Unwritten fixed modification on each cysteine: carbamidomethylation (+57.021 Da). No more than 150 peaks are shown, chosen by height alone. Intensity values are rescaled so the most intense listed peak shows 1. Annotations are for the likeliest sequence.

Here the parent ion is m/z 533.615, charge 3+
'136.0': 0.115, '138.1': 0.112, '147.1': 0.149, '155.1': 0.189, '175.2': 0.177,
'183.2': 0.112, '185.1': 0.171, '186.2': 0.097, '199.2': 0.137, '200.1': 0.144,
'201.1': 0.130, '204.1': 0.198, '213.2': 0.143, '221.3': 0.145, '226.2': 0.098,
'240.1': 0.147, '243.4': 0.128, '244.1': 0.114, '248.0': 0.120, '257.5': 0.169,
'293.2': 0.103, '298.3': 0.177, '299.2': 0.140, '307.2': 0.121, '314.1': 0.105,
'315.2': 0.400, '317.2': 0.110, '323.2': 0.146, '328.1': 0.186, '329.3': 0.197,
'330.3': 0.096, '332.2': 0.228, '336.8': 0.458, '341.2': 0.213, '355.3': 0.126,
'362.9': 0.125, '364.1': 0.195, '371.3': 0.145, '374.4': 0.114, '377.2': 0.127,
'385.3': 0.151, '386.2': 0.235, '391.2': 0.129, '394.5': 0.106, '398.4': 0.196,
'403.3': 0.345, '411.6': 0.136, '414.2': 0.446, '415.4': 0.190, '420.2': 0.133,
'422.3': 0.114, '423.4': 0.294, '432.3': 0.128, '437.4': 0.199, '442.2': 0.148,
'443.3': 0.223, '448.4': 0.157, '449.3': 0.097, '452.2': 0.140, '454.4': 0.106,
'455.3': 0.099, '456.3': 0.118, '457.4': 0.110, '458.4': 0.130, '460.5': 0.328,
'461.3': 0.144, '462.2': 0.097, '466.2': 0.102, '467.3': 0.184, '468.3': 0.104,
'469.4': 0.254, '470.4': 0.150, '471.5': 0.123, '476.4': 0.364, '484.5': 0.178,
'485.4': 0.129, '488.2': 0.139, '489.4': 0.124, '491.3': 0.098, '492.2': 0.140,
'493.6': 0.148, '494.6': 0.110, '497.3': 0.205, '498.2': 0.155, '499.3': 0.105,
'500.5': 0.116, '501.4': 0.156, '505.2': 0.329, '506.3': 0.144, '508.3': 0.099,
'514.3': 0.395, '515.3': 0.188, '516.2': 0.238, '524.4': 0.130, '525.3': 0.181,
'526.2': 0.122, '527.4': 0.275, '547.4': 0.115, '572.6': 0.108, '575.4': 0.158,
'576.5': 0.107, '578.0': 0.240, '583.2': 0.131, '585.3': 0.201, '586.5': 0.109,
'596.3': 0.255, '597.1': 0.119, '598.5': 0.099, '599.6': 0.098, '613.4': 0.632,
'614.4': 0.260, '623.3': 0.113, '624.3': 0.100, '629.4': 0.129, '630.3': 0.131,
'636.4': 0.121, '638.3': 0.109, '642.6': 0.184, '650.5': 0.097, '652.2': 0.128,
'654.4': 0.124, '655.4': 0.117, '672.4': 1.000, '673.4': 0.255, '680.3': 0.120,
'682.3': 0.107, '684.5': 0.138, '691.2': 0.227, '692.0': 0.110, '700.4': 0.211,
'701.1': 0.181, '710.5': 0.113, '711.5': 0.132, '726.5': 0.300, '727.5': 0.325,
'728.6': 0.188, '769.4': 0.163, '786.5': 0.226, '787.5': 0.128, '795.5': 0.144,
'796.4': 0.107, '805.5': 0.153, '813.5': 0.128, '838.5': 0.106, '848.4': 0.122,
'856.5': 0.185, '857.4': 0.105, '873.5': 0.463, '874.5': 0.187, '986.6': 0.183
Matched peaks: 147.1 y(1) +K | 204.1 y(2) +G | 332.2 y(3) +K | 460.5 y(4) +Q | 575.4 y(5) +D | 672.4 y(6) +P | 336.8 y(6)++ | 786.5 y(7) +N | 873.5 y(8) +S | 437.4 y(8)++ | 986.6 y(9) +L | 623.3 y(11)++ +CV | 700.4 y(13)++ +PG | 514.3 b(5) | 613.4 b(6) +V | 726.5 b(7) +L | 813.5 b(8) +S | 614.4 b(6) M+1 | 673.4 y(6) M+1 | 787.5 y(7) M+1 | 874.5 y(8) M+1
Match: KAPGCVLSNPDQKGK
ID confidence: 0.99
Competing matches: none
Modifications: only the fixed ones
Molecular formula: C67H115N21O22S
Theoretical neutral mass: 1597.8246 Da
Matched intensity: 24%
Protein's organism: Mus musculus
Residues whose order the peaks leave open: K1-A2, P3-G4

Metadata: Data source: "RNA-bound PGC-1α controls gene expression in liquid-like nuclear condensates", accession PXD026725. The biological material was derived from Mus musculus. enzyme=trypsin. MS2 resolution: low (0.5 m/z tolerance).